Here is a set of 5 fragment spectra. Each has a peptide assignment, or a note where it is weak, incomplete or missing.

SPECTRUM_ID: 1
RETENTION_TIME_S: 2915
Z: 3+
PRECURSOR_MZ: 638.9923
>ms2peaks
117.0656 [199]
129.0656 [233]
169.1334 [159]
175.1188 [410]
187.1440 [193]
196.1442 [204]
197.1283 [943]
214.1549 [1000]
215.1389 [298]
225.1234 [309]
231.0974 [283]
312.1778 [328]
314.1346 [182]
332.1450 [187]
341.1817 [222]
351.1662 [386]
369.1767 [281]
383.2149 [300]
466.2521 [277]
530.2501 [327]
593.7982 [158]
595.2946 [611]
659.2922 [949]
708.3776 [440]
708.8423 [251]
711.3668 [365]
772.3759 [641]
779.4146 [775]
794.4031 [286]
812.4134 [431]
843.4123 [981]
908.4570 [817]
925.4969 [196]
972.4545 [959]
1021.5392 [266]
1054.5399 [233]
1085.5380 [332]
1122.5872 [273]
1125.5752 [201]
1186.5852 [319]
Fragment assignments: y1 175.1188; LT-28 internal 187.1440; LT-18 internal 197.1283; a2 214.1549; LT internal 215.1389; b2-17 225.1234; TE internal 231.0974; y2 312.1778; TET-18 internal 314.1346; TET internal 332.1450; b4-17 369.1767; y3 383.2149; y4-64 466.2521; y4 530.2501; y10^2 593.7982; y5-64 595.2946; y5 659.2922; y6-64 708.3776; y12^2 708.8423; b7-18 711.3668; y6 772.3759; y7-64 779.4146; b8-18 812.4134; y7 843.4123; y8-64 908.4570; b9-18 925.4969; y8 972.4545; y9-64 1021.5392; b10-18 1054.5399; y9 1085.5380; y10-64 1122.5872; b11-18 1125.5752; y10 1186.5852
Peptide matches:
  QIGSLTETLEAIEM(+15.99)AHR (prob. 99%)
Monoisotopic mass: 1913.9517 Da

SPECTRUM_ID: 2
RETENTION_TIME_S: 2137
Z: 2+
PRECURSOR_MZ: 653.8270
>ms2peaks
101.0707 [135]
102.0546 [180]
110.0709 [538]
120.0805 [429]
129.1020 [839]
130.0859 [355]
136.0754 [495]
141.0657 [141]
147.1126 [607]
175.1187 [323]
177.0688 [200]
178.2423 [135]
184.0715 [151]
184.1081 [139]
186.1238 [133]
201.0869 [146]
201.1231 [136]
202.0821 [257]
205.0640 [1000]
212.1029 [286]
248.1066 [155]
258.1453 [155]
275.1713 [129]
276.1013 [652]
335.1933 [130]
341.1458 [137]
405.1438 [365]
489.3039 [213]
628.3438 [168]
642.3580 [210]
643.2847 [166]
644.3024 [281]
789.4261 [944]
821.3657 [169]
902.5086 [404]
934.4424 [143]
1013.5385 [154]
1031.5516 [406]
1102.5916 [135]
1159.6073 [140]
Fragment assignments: immonium Q 101.0707; immonium E 102.0546; immonium H 110.0709; immonium F 120.0805; y1-18 129.1020; y1-17 130.0859; b2-64 141.0657; y1 147.1126; a2 177.0688; AE internal 201.0869; b2 205.0640; b3-64 212.1029; a3 248.1066; y2-17 258.1453; y2 275.1713; b3 276.1013; b4-64 341.1458; b4 405.1438; y4 489.3039; y5 642.3580; y6 789.4261; y7 902.5086; y8-18 1013.5385; y8 1031.5516; y9 1102.5916; y10 1159.6073
Peptide matches:
  M(+15.99)GAEIFH(+15.99)TLQK (prob. 90%)
Monoisotopic mass: 1305.6387 Da

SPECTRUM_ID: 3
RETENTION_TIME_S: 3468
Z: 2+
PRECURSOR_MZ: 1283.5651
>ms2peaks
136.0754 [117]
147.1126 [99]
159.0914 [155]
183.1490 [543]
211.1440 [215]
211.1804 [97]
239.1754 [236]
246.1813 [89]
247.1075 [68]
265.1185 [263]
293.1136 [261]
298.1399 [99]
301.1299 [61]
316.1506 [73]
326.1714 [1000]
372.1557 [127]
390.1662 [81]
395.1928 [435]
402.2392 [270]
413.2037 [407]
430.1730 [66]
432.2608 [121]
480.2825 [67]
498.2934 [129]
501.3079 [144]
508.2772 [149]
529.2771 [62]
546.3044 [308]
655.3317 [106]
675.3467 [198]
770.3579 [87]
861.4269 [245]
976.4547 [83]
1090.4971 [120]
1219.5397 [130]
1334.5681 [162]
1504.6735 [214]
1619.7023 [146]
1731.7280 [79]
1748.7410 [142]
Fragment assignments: immonium Y 136.0754; y1 147.1126; immonium W 159.0914; PI-28 internal 183.1490; PI internal 211.1440; y2 246.1813; a2 265.1185; b2 293.1136; IDS-18 internal 298.1399; NW internal 301.1299; IDS internal 316.1506; PID internal 326.1714; b3-18 372.1557; b3 390.1662; PIDS internal 413.2037; WEN internal 430.1730; y3 432.2608; y4-17 529.2771; y4 546.3044; PIDSIE internal 655.3317; y5 675.3467; y6 861.4269; y7 976.4547; y8 1090.4971; y9 1219.5397; y10 1334.5681; y12 1504.6735; y13 1619.7023; y14-17 1731.7280; y14 1748.7410
Peptide matches:
  EYPIDSIEDGLDENDWENWVK (prob. 99%)
Monoisotopic mass: 2565.1183 Da

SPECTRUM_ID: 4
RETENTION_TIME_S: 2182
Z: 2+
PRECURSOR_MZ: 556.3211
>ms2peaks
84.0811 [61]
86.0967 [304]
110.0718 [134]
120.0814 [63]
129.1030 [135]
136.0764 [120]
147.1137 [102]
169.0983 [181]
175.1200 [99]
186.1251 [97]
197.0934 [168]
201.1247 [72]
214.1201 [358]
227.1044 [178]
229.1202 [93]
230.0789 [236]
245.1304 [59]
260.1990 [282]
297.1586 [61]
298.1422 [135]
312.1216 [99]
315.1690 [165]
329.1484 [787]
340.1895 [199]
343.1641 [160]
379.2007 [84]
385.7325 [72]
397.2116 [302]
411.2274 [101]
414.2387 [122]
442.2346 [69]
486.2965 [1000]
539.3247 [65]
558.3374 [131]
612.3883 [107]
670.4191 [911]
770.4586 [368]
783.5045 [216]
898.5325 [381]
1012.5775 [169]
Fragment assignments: immonium K-17 84.0811; immonium L/I 86.0967; y1-18 129.1030; y1 147.1137; AP internal 169.0983; a2 186.1251; b2-17 197.0934; DI-28 internal 201.1247; b2 214.1201; PE internal 227.1044; DI internal 229.1202; ND internal 230.0789; y2 260.1990; APE internal 298.1422; b3-17 312.1216; b3 329.1484; PEL internal 340.1895; NDI internal 343.1641; IAPE internal 411.2274; a4 414.2387; b4 442.2346; y4 486.2965; y5-18 539.3247; y6 670.4191; y7 783.5045; y8 898.5325; y9 1012.5775
Peptide matches:
  VNDIIAPELK (prob. 99%)
Monoisotopic mass: 1110.6285 Da

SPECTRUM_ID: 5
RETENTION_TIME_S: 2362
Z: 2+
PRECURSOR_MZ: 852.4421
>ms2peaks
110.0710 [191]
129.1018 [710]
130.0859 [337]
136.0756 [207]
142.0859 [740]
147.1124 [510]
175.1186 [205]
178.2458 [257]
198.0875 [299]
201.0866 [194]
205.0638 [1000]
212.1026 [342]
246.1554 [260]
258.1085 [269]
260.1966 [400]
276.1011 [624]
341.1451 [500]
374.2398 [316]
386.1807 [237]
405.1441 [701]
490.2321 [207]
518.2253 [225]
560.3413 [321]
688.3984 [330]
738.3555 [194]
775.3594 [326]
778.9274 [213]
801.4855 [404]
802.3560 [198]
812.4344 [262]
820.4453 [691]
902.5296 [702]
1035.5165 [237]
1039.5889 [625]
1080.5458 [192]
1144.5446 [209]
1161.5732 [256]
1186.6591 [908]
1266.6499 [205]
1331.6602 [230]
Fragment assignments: immonium H 110.0710; y1-18 129.1018; y1-17 130.0859; y1 147.1124; AE internal 201.0866; b2 205.0638; b3-64 212.1026; GAE internal 258.1085; y2 260.1966; b3 276.1011; b4-64 341.1451; y3 374.2398; FHT internal 386.1807; b4 405.1441; a5 490.2321; b5 518.2253; y4 560.3413; y5 688.3984; b7-64 738.3555; y13^2 778.9274; y6 801.4855; b7 802.3560; precursor-64^2 820.4453; y7 902.5296; y8 1039.5889; b10-64 1080.5458; b10 1144.5446; y9 1186.6591; b11-64 1266.6499
Peptide matches:
  M(+15.99)GAEIFHTLQK(+58.01)NLK (prob. 75%)
  anything else (prob. 25%)

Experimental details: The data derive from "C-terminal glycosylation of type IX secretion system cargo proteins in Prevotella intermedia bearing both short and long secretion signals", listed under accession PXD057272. The sample was obtained from Prevotella intermedia ATCC 25611 = DSM 20706. The study characterises C-terminal glycosylation and signal cleavage of type IX secretion system cargo proteins in Prevotella intermedia, which carry short or long C-terminal signal domains. Membrane and outer membrane vesicle fractions were partially deglycosylated, separated by SDS-PAGE into gel segments and analysed by LC-MS/MS; culture fluid proteins below 10 kDa were analysed to locate cleavage sites. Experimental condition: strain: ATCC 25611; medium: brain-heart infusion and tryptic soy broth with hemin, vitamin K and cysteine; time: 24 h growth. Enzyme: trypsin. Instrument: Orbitrap Fusion Lumos.